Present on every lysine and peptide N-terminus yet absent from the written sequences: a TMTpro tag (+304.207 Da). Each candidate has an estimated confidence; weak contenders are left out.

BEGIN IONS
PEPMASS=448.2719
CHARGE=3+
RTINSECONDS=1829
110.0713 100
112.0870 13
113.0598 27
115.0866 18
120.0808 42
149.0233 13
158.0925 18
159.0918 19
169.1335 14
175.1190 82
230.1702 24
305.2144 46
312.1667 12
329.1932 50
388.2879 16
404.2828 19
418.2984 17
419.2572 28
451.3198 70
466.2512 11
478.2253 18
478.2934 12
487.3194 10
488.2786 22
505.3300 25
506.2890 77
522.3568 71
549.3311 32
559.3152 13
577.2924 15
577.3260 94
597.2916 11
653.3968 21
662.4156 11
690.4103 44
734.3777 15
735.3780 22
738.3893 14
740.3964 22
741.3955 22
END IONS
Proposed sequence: NSALMAK - 0.99
PTMs: only the fixed ones
Theoretical neutral mass: 1341.7936 Da
Mass error: +0.2 ppm
Explained intensity: 47%
Annotated peaks:
mz,ion
451.3198,y1
522.3568,y2
653.3968,y3
419.2572,b1
506.2890,b2
577.3260,b3
690.4103,b4
505.3300,y2-NH3
488.2786,b2-H2O
559.3152,b3-H2O
478.2934,a2
549.3311,a3
662.4156,a4
305.2144,whole tag

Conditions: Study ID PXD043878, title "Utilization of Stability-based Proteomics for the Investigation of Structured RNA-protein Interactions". Sample from Homo sapiens. The digest was prepared with trypsin. Which instrument and fragmentation? Orbitrap Exploris 480 and HCD.